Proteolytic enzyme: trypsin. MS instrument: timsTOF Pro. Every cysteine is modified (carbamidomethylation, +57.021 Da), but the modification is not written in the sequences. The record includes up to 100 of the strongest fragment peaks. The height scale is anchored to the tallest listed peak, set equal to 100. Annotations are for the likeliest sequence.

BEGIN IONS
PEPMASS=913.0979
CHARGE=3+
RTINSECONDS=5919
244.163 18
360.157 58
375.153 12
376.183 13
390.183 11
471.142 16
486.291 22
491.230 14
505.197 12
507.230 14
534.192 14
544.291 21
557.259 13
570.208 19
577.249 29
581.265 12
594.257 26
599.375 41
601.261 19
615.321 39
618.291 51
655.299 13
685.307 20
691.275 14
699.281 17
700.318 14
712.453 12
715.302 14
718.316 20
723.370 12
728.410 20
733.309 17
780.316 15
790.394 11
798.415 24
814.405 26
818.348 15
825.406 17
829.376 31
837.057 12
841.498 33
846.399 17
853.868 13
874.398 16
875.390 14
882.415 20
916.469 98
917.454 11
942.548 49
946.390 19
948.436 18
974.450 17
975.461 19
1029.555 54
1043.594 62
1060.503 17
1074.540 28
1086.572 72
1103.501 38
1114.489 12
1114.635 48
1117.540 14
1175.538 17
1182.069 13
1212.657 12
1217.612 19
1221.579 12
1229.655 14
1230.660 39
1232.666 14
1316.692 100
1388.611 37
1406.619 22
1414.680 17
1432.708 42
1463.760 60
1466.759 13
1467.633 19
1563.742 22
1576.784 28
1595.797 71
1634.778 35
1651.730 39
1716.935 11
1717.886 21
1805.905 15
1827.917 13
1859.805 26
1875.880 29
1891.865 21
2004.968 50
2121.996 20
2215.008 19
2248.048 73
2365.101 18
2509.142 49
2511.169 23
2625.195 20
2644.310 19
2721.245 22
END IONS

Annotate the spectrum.
y(2) +PK 244.163
y(5) +FSH 615.321
y(6) +L 728.410
y(8) +GM 916.469
y(9) +L 1029.555
y(10) +G 1086.572
y(11) +M 1217.612
y(13) +TN 1432.708
y(14) +M 1563.742
y(15) +A 1634.778
y(16)(2+) +E 882.415
y(17) +Q 1891.865
y(18) +L 2004.968
y(19)(2+) +D 1060.503
y(20) +Q 2248.048
y(22) +FN 2509.142
y(22)(3+) 837.057
b(3) +LDF 376.183
b(5) +NQ 618.291
b(6) +D 733.309
b(7) +L 846.399
b(8) +Q 974.450
b(9) +E 1103.501
b(12) +AMT 1406.619
b(14) +NM 1651.730
y(13)-H2O 1414.680
b(5)-NH3 601.261
b(6)-H2O 715.302
b(7)-NH3 829.376
b(12)-H2O 1388.611
b(8) isotope 975.461

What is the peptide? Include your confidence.
LDFNQDLQEAMTNMGLGMLFSHPK (99%)
Another precursor seems to contribute: DLMFSDATTELIELPK (2+, m/z 911.96): b(3) 360.157, y(4) 486.291, b(5) 594.257, y(5) 599.375, y(6) 712.453, b(7) 780.316, y(7) 841.498, y(8) 942.548, y(9) 1043.594, y(10) 1114.635, y(11) 1229.655, y(12) 1316.692, y(13) 1463.760